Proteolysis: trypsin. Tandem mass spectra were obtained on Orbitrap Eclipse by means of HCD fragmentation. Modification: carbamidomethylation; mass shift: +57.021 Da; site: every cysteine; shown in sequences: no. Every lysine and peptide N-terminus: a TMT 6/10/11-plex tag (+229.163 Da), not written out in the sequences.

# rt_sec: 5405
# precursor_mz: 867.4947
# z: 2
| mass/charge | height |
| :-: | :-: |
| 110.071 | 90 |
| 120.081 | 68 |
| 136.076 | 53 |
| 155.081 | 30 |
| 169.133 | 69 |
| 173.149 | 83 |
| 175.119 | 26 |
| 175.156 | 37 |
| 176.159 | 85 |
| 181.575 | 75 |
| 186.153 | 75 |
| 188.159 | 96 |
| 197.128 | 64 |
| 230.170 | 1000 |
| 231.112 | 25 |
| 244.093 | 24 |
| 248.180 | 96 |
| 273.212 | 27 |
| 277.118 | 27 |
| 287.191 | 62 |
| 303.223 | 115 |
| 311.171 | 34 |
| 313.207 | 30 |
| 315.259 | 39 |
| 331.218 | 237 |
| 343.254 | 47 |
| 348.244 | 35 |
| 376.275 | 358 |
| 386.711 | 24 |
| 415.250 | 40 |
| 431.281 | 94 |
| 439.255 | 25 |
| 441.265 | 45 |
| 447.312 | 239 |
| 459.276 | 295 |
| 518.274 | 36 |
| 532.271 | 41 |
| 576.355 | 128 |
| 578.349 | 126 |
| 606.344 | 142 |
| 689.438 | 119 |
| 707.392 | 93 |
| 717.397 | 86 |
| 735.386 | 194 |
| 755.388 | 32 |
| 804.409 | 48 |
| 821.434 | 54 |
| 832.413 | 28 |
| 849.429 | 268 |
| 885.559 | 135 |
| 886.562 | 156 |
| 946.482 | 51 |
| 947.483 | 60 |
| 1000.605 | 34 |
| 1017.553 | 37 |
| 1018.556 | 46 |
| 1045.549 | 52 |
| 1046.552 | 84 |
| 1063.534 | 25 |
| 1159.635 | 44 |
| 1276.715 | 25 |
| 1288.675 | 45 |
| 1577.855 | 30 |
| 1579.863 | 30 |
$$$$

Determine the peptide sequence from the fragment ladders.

Converting the precursor at m/z 867.4947 (2+) to neutral mass gives 1732.975 Da.

Reading the y ions from the C-terminus, with water plus a proton (19.018) as the start:
y1 376.275: +357.257 = K(+229.16)
y2 447.312: +71.037 = A
y3 576.355: +129.043 = E
y4 689.438: +113.083 = L/I
y6 885.559: +196.121 = a gap, perhaps P + V
End of the y ladder to MH+: 848.42 = a gap, not read here

b series, reading in from the N-terminus, initial value a proton (1.007):
b1 331.218: +330.211 = T with the terminal +229.16
b2 459.276: +128.058 = Q
b3 606.344: +147.068 = F
b4 735.386: +129.042 = E
b5 849.429: +114.043 = N
b6 946.482: +97.053 = P
b7 1045.549: +99.067 = V

The spectrum is assigned to TQFENPVLEAK, calculated mass 1732.977 Da. The masses do not tell L from I, so that choice is not read from the ladders.

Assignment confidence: 99%
Ion assignments: imm F = 120.081, int PV-CO = 169.133, int PV = 197.128, intact tag = 230.170, int EN = 244.093, int FE = 277.118, a1 = 303.223, int NPV = 311.171, b1 = 331.218, y1 = 376.275, a2 = 431.281, int PVLE = 439.255, b2-H2O = 441.265, y2 = 447.312, b2 = 459.276, y3 = 576.355, a3 = 578.349, b3 = 606.344, y4 = 689.438, a4 = 707.392, b4 = 735.386, a5 = 821.434, b5 = 849.429, y6 = 885.559, b6 = 946.482, b6 M+1 = 947.483, a7 = 1017.553, a7 M+1 = 1018.556, b7 = 1045.549